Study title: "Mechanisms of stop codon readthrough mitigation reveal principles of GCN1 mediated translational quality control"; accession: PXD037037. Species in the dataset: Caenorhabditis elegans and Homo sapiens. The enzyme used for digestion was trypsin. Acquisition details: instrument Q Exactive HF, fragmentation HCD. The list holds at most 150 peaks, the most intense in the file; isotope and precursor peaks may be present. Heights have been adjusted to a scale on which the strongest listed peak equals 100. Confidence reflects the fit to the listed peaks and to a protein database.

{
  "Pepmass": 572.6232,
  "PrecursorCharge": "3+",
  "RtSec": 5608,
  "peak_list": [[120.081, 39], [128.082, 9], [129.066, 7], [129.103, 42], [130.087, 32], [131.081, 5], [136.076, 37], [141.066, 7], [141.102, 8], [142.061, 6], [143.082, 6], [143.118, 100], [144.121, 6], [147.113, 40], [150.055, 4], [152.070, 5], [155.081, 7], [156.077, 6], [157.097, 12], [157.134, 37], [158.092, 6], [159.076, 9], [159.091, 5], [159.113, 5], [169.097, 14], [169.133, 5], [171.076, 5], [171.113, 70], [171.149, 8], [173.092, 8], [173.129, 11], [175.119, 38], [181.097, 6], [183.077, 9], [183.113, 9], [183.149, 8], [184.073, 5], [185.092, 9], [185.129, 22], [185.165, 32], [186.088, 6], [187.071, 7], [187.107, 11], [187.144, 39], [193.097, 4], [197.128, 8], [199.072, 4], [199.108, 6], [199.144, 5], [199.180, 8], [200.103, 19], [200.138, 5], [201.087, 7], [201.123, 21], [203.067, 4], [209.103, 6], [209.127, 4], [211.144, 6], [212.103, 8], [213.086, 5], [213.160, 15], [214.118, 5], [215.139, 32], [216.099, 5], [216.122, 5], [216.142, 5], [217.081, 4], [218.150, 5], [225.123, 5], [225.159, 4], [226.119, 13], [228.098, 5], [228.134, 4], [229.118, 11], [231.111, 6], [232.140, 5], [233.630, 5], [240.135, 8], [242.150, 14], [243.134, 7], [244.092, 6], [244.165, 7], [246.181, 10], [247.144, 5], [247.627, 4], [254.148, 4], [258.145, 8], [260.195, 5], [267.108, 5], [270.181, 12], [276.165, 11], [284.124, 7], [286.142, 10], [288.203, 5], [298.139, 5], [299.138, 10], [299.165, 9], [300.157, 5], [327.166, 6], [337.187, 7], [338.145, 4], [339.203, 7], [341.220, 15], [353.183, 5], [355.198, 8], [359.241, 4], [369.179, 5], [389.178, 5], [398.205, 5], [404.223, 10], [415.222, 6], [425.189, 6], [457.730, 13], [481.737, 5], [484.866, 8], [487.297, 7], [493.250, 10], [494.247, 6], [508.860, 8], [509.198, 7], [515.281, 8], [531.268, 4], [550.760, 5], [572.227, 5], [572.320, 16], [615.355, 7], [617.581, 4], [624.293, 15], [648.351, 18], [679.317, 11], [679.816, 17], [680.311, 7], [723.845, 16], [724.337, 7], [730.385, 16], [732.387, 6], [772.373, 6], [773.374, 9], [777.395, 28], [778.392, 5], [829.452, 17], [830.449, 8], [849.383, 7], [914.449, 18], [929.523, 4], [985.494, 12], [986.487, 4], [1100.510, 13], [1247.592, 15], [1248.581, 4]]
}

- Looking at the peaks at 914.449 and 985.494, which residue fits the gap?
  The match is alanine (A): gap 71.045, residue mass 71.037.

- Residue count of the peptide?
  It contains 15 residues.

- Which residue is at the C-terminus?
  Arginine, R.

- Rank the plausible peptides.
  * AVVAQFDAHEMITQR (almost certain, 99%)

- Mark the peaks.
  immonium F (120.08), a2 (143.12), a2 M+1 (144.12), y1-17 (158.09), b2 (171.11), y1 (175.12), b3 (270.18), internal-AHE (338.15), b4 (341.22), y3 (404.22), y7^2 (457.73), y8^2 (493.25), y9^2 (550.76), y10^2 (624.29), y5 (648.35), y11-18^2 (679.32), y11-17^2 (679.82), y12^2 (723.85), y13^2 (773.37), y6 (777.40), y6 M+1 (778.39), y7 (914.45), y8 (985.49), y9 (1100.51), y10 (1247.59)

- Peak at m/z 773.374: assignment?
  The signal at m/z 773.374 is annotated y13^2: the last 13 residues (VAQFDAHEMITQR), charge 2+.

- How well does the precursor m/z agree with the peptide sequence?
  The calculated m/z is 572.6226, so the error is +1.0 ppm.